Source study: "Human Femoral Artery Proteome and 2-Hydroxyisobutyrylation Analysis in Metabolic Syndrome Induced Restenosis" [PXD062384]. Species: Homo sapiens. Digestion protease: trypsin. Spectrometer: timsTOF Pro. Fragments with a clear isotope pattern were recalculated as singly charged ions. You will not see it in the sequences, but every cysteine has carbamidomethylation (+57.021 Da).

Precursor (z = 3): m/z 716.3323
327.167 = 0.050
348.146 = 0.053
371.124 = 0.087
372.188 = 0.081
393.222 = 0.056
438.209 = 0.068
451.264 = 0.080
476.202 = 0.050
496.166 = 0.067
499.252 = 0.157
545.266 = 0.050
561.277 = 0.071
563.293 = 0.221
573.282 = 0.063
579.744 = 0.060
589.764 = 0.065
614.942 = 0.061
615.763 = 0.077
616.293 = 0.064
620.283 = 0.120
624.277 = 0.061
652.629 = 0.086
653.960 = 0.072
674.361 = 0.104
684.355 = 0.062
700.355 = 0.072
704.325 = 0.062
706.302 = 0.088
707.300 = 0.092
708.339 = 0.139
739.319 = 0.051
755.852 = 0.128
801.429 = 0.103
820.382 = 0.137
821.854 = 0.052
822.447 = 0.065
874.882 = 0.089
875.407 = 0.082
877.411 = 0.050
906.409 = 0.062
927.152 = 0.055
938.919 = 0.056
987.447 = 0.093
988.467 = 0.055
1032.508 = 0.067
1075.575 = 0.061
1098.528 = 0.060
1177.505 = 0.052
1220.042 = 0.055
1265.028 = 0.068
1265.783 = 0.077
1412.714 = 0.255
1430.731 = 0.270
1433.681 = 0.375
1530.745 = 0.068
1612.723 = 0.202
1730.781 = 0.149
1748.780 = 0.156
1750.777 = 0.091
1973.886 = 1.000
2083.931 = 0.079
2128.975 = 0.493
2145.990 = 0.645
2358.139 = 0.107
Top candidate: ATPQHTVSFTCESHGFSPR selected as M+1 [90%]
Chemical formula: C92H136N28O30S
Theoretical neutral mass: 2144.9698 Da
Backbone bonds with an ion: 8 of 18
Assigned peaks: {"internal TPQ": 327.167, "y5": 563.293, "y6": 700.355, "y12²⁺": 706.302, "y13²⁺": 755.852, "y15²⁺": 874.882, "y16²⁺": 938.919, "y17²⁺": 987.447, "y10": 1177.505, "y15-H2O": 1730.781, "y15": 1748.780, "y17": 1973.886}